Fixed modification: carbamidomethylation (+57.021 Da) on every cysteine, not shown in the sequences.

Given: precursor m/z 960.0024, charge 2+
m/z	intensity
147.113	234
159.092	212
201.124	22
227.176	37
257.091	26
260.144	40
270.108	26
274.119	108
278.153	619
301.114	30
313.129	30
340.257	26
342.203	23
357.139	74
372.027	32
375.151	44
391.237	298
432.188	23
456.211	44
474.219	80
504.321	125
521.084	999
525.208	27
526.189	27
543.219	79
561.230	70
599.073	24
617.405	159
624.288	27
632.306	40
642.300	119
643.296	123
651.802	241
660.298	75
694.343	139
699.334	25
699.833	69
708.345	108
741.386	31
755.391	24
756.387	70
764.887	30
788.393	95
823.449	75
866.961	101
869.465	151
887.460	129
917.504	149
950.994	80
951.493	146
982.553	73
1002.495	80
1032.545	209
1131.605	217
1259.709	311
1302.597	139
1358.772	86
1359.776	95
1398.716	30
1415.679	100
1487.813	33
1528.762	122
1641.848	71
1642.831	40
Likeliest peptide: WSGTEVKVDGQDLLIMK (prob. 99%)
Formula: C85H139N21O27S | Precursor mass error: +1.7 ppm | Explained intensity: 69% | Bonds covered: 13 of 16
Fragment annotation:
147.113	234	y1
159.092	212	imm. W
201.124	22	none
227.176	37	int(LL)
257.091	26	none
260.144	40	y2-H2O
270.108	26	none
274.119	108	b2
278.153	619	y2
301.114	30	int(DGQ)
313.129	30	b3-H2O
340.257	26	int(LLI)
342.203	23	int(DLL)
357.139	74	none
372.027	32	none
375.151	44	int(SGTE)
391.237	298	y3
432.188	23	b4
456.211	44	none
474.219	80	none
504.321	125	y4
521.084	999	none
525.208	27	none
526.189	27	none
543.219	79	b5-H2O
561.230	70	b5
599.073	24	none
617.405	159	y5
624.288	27	none
632.306	40	a6
642.300	119	none
643.296	123	none
651.802	241	b12^2+
660.298	75	b6
694.343	139	none
699.334	25	b13-H2O^2+
699.833	69	b13-NH3^2+
708.345	108	b13^2+
741.386	31	none
755.391	24	none
756.387	70	none
764.887	30	b14^2+
788.393	95	b7
823.449	75	y15^2+
866.961	101	y16^2+
869.465	151	none
887.460	129	b8
917.504	149	y8
950.994	80	p-H2O^2+
951.493	146	p-NH3^2+
982.553	73	none
1002.495	80	b9
1032.545	209	y9
1131.605	217	y10
1259.709	311	y11
1302.597	139	b12
1358.772	86	y12
1359.776	95	y12 isotope
1398.716	30	none
1415.679	100	b13
1487.813	33	y13
1528.762	122	b14
1641.848	71	b15
1642.831	40	none

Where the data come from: Taxonomy: Caulobacter vibrioides. Experimental condition: strain: NA1000 derivative; material: cells; extract: anti-FLAG co-immunoprecipitation after formaldehyde crosslinking. Digestion of the proteins employed trypsin. The mass spectrometer used was Q Exactive Plus, with HCD as the fragmentation method.